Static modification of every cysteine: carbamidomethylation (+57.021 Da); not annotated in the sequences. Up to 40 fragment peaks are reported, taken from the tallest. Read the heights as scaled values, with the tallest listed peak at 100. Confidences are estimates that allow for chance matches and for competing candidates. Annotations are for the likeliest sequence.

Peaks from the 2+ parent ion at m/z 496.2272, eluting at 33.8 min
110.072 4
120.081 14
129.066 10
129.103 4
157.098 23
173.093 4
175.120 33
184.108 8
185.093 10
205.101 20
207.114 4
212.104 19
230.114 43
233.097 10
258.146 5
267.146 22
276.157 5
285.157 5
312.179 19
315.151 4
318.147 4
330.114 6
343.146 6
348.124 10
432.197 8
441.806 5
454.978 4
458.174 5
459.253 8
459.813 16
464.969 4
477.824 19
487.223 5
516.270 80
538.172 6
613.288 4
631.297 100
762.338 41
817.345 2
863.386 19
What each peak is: 175.120 y1 +R, 312.179 y2 +H, 459.253 y3 +F, 516.270 y4 +G, 631.297 y5 +D, 762.338 y6 +M, 863.386 y7 +T, 432.197 y7^2, 129.066 b2 +GA, 230.114 b3 +T, 613.288 y5-18, 212.104 b3-18, 343.146 b4-18, 458.174 b5-18, 487.223 precursor-18^2, 173.093 internal-AT, 205.101 internal-TM-28, 233.097 internal-TM, 330.114 internal-TMD-18, 348.124 internal-TMD, 110.072 imm. H, 120.081 imm. F
Best candidate: GATMDGFHR
Confidence: high
Modified residues: none | Formula: C41H62N14O13S | Calculated mass: 990.4341 Da | Precursor mass error: +5.7 ppm | Organism: Homo sapiens | Observed mass: 990.440 Da | Order not fixed by the main ion series: G1-A2

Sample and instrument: The origin of the sample is Homo sapiens. The technique used to fragment the peptides was HCD.